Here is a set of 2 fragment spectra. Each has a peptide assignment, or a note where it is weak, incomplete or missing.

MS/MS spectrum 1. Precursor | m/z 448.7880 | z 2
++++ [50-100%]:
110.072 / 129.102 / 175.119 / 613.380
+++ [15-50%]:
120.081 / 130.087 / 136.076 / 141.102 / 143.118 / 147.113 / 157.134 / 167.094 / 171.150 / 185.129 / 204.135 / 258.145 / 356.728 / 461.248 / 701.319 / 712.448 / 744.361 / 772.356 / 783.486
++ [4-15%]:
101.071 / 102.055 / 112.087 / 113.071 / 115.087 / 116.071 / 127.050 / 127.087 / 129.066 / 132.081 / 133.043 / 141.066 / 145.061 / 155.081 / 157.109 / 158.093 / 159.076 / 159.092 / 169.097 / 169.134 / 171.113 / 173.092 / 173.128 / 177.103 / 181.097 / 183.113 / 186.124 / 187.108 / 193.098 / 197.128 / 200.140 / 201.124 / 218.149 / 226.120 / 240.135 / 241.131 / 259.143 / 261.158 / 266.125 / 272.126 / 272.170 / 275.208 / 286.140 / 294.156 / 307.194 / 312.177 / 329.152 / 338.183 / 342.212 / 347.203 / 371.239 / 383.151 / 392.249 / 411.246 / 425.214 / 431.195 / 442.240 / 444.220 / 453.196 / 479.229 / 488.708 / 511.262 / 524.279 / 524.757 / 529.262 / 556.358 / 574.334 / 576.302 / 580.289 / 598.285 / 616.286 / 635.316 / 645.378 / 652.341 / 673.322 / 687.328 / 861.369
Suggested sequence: LAVGK[Carbamidomethyl]VPR 0.90
Intensity explained: 25%; Bond coverage: 7 of 7; Order not shown by the fragments: none
Peak annotations:
613.380  y5
175.119  y1
712.448  y6
185.129  b2
356.728  y6^2
157.134  a2
783.486  y7
307.194  y5^2
158.093  y1-17
272.170  y2
392.249  y7^2
371.239  y3
112.087  R-17 immonium
556.358  y4
342.212  internal VGK[Carbamidomethyl]
157.109  y1-18

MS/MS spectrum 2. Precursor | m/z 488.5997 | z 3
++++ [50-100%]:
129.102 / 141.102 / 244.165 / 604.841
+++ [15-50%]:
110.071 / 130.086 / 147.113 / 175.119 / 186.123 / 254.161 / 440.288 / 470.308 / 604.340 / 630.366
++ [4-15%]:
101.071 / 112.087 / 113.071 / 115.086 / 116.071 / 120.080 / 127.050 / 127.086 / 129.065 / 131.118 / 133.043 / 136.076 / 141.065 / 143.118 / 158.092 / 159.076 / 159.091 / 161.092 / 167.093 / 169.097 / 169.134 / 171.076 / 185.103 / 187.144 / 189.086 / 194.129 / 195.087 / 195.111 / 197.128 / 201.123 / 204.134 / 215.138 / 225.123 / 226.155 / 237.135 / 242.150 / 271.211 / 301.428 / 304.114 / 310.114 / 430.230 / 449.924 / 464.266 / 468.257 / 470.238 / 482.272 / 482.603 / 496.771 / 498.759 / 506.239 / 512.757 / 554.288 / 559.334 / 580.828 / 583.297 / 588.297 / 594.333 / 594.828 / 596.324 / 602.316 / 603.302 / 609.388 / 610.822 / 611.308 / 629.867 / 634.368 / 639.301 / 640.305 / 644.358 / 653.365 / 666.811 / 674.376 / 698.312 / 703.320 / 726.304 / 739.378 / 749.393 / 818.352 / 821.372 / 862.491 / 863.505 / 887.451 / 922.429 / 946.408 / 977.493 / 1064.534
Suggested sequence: [Carbamidomethyl]-KITSDLDGHPVPK 0.65; or K[Carbamidomethyl]ITSDLDGHPVPK 0.25
Peak annotations under the best match:
129.102  y1-18
244.165  y2
141.102  b2-18^2
186.123  b1
110.071  H immonium
440.288  y4
147.113  y1
130.086  y1-17
226.155  y2-18
749.393  y7
602.316  b5
482.603  parent-18^3
634.368  y6
512.757  b9^2
583.297  y11^2
1064.534  y10
610.822  b11^2
862.491  y8
977.493  y9
271.211  a2
304.114  internal TSD
887.451  b8
310.114  internal DGH

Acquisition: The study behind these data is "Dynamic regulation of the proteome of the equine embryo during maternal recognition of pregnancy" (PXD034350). organism=Equus caballus. For digestion, trypsin was used. Spectra from Q Exactive HF, fragmentation method HCD.